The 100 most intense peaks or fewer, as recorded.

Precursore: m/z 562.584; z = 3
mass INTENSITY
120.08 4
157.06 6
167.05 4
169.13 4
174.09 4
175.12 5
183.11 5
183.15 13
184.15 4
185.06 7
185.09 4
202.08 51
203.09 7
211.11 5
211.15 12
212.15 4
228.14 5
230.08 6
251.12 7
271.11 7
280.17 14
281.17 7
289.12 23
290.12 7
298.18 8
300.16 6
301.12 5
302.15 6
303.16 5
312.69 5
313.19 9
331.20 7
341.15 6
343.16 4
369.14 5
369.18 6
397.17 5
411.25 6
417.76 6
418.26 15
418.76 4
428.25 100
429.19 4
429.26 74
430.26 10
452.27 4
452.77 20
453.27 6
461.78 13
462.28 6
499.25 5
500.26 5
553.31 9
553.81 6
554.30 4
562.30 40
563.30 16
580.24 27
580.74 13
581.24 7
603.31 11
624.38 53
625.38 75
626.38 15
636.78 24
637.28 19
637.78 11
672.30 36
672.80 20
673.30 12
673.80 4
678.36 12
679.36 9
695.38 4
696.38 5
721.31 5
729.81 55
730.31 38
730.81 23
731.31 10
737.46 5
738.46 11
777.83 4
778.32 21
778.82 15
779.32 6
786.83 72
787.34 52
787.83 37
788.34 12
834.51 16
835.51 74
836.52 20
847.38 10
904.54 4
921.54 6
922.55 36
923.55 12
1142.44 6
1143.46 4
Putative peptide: INDALSC[+57.0215]EYEC[+57.0215]RR
Estimated probability: 99%
Chemical formula: C67H108N22O25S2
Monoisotopic mass: 1684.7297 Da
Matched intensity: 36%
Backbone bonds with an ion: 6 of 12
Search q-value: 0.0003
Fragment assignments: y12++ at 786.83, y11++ at 729.81, y12++ M+1 at 787.34, y11++ M+1 at 730.31, y12++ M+2 at 787.83, y10++ at 672.30, y8++ at 580.24, y9++ at 636.78, y11++ M+2 at 730.81, y12-NH3++ at 778.32, y10++ M+1 at 672.80, y9++ M+1 at 637.28, y12-NH3++ M+1 at 778.82, y8++ M+1 at 580.74, y12++ M+3 at 788.34, y10++ M+2 at 673.30, y9++ M+2 at 637.78, y11++ M+3 at 731.31, y8++ M+2 at 581.24, y12-NH3++ M+2 at 779.32, internal DAL at 300.16, y8-NH3+ at 1142.44, y1+ at 175.12, b2-NH3+ at 211.11, internal NDA at 301.12, b4-NH3+ at 397.17, b2+ at 228.14, b3+ at 343.16, y12-H2O++ at 777.83, y10++ M+3 at 673.80
Probably mixed in: SNSPLPVPPSK (2+), giving b2+ at 202.08, b3+ at 289.12, y3+ at 331.20, y4+ at 428.25, b5+ at 499.25, y6+ at 624.38, b7+ at 695.38, y7+ at 737.46, y8+ at 834.51, y9+ at 921.54

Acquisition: The sample material stems from Homo sapiens. Sample conditions: strain: RPMI8226; material: myeloma cell line immunoprecipitate; genotype: transfected with HA-EZH2 plasmid; treatment: anti-HA immunoprecipitation (bait HA-EZH2); extract: anti-HA immunoprecipitate, SDS-PAGE gel band, trypsin digest. Digestion: trypsin. Fragmentation: HCD; instrument: LTQ Orbitrap.